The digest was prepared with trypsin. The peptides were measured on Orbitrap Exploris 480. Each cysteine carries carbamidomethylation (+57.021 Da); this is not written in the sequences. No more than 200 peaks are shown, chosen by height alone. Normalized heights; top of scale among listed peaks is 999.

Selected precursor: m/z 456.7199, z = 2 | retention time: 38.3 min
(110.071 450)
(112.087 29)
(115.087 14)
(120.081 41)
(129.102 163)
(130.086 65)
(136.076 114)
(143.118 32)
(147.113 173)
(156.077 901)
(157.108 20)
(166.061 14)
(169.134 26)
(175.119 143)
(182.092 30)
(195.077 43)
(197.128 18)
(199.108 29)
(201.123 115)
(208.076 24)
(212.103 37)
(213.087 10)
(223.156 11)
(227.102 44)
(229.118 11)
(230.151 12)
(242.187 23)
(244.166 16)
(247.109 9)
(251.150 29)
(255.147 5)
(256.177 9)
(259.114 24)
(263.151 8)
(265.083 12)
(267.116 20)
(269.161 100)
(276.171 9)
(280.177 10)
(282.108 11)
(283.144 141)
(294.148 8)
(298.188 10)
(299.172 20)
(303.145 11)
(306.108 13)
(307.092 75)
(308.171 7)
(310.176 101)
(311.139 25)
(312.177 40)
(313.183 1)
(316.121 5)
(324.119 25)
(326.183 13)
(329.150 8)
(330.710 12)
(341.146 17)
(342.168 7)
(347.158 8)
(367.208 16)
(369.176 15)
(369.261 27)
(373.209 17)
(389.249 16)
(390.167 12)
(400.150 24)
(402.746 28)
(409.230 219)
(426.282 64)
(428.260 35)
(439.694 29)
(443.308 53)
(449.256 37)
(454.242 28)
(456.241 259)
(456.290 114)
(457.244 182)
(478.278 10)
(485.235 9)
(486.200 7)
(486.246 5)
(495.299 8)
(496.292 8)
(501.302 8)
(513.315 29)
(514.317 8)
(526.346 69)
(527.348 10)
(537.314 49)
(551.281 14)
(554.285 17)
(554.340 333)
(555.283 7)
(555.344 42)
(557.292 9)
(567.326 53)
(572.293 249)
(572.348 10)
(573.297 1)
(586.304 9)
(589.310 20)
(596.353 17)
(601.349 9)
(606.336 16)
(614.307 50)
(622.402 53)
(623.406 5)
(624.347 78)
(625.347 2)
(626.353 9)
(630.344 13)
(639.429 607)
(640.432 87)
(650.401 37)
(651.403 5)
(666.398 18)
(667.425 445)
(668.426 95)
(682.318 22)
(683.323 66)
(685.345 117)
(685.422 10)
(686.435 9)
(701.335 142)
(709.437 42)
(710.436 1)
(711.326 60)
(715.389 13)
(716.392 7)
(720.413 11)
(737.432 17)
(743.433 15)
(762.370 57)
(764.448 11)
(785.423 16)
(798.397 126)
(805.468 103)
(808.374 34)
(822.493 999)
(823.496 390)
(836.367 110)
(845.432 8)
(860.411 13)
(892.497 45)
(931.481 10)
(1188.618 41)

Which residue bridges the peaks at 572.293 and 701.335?
The difference is 129.042, which corresponds to glutamate (E), residue mass 129.043.

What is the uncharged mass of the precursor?
911.425 Da; that is (m/z − 1.00728) times 2.

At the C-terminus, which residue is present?
R = arginine.

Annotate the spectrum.
175.119 (y1 +R), 312.177 (y2 +H), 409.230 (y3 +P), 572.293 (y4 +Y), 701.335 (y5 +E), 212.103 (b2 +NP), 341.146 (b3 +E), 157.108 (y1-H2O), 554.285 (y4-H2O), 683.323 (y5-H2O), 342.168 (y5-H2O²⁺), 195.077 (b2-NH3), 324.119 (b3-NH3), 486.200 (b4-H2O), 390.167 (PEY internal), 110.071 (immonium H), 112.087 (immonium R-NH3), 136.076 (immonium Y), 313.183 (y2 13C), 573.297 (y4 13C)

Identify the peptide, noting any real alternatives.
1. NPEYPHR (confidence 99%)

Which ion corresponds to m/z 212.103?
The ion b2 accounts for m/z 212.103: the first 2 residues (NP), charge 1+.